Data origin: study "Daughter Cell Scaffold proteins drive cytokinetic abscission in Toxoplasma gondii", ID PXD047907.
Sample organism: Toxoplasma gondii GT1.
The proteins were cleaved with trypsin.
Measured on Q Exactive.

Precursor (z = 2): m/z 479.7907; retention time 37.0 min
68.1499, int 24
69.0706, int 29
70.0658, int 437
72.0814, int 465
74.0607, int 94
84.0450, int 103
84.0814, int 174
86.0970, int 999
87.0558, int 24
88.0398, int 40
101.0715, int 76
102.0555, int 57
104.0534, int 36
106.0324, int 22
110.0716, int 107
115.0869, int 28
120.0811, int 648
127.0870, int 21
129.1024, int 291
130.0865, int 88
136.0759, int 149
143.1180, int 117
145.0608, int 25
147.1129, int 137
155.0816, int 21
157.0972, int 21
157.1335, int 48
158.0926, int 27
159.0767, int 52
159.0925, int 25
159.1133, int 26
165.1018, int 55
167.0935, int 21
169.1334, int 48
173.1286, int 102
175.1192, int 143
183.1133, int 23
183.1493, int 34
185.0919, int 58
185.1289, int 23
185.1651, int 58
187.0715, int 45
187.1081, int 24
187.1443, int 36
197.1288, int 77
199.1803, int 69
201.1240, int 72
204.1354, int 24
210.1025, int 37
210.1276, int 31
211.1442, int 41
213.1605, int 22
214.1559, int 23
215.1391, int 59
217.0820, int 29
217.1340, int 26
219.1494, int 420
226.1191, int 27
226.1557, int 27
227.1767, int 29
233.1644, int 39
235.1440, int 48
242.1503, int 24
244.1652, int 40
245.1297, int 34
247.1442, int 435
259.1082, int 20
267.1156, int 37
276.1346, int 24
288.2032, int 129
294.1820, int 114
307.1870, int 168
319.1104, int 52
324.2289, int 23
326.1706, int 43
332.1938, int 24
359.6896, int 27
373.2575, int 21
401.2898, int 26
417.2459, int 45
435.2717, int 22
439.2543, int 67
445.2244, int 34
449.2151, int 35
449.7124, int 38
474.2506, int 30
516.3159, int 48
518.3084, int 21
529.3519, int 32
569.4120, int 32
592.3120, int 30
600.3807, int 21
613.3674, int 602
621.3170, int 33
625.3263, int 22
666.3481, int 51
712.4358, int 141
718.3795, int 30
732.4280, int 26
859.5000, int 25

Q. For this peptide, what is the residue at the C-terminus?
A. R, arginine.

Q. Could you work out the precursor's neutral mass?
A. 957.567 Da [(m/z − 1.00728) × 2].

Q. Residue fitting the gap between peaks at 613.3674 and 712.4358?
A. Delta = 99.0684; match: valine (V) (residue mass 99.0684).

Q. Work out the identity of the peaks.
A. y1 175.1192; y2 288.2032; y3 417.2459; y4 516.3159; y5 613.3674; y5^2+ 307.1870; y6 712.4358; y7 859.5000; b2 247.1442; y1-NH3 158.0926; a2 219.1494; internal VP-CO 169.1334; internal VP 197.1288; internal PVE 326.1706; internal PVEL 439.2543; imm(P) 70.0658; imm(V) 72.0814; imm(E-H2O) 84.0450; imm(L/I) 86.0970; imm(E) 102.0555; imm(F) 120.0811

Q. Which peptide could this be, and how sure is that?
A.
- VFVPVELR	99%

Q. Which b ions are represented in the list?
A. b2.

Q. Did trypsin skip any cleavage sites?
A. No missed sites.

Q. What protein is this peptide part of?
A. Zinc finger PHD-type domain-containing protein (TGGT1_271740, S7WCQ5), residues 1017 to 1024.

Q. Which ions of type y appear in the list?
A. y1, y2, y3, y4, y5, y6 and y7.